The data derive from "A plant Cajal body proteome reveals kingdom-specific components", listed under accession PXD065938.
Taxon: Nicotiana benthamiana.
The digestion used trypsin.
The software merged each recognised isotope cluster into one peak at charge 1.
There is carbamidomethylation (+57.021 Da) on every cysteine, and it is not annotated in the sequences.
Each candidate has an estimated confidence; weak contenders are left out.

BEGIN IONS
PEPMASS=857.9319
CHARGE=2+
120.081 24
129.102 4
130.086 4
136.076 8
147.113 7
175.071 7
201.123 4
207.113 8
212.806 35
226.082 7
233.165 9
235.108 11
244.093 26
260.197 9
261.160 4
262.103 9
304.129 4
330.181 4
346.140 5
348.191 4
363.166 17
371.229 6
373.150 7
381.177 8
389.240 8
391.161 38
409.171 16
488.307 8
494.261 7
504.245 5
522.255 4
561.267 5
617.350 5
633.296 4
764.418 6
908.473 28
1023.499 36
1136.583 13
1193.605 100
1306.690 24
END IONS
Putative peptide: SSSFIGLDGSFEVELK (high)
Mods: none | Formula: C77H119N17O27 | Monoisotopic mass: 1713.8461 Da | Precursor error: +1.8 ppm | Matched intensity: 83% | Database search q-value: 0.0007 | Observed mass: 1713.849 Da | Stretches of unproven order: G9-S10
Peaks accounted for:
F immonium	120.081
y1-18	129.102
y1-17	130.086
y1	147.113
b2	175.071
SF-28 internal	207.113
FI-28 internal	233.165
SF internal	235.108
b3-18	244.093
y2	260.197
FI internal	261.160
b3	262.103
SFI-18 internal	330.181
SFI internal	348.191
y3-18	371.229
a4	381.177
y3	389.240
b4-18	391.161
b4	409.171
y4	488.307
a5	494.261
b5-18	504.245
b5	522.255
b6-18	561.267
y5	617.350
y6	764.418
y8	908.473
y9	1023.499
y10	1136.583
y11	1193.605
y12	1306.690